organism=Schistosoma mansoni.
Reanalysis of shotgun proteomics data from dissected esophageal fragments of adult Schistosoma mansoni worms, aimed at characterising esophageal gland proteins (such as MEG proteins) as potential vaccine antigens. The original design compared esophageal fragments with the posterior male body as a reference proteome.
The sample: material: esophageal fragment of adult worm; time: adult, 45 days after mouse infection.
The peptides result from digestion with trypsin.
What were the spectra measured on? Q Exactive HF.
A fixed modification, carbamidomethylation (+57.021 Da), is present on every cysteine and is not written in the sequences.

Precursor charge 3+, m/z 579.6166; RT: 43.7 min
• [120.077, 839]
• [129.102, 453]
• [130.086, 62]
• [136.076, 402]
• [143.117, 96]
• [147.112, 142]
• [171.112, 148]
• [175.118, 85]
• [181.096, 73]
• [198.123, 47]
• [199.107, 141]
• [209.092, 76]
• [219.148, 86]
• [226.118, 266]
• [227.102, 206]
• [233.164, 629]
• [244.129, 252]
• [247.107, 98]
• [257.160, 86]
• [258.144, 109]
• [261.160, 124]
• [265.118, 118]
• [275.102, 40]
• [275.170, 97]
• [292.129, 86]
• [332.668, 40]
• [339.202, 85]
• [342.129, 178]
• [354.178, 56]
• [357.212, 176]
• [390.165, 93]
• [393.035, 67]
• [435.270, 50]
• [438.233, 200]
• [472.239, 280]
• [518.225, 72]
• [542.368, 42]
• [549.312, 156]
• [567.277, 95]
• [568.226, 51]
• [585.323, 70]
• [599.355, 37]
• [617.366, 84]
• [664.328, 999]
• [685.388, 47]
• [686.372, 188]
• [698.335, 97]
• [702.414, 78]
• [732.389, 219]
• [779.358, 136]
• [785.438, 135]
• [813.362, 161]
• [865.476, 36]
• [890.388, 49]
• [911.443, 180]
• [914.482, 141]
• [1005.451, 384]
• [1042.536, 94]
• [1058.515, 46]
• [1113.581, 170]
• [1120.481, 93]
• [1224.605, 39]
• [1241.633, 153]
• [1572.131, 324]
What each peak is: nothing assigned
Peptide call: unassigned
Precursor neutral mass: 1735.828 Da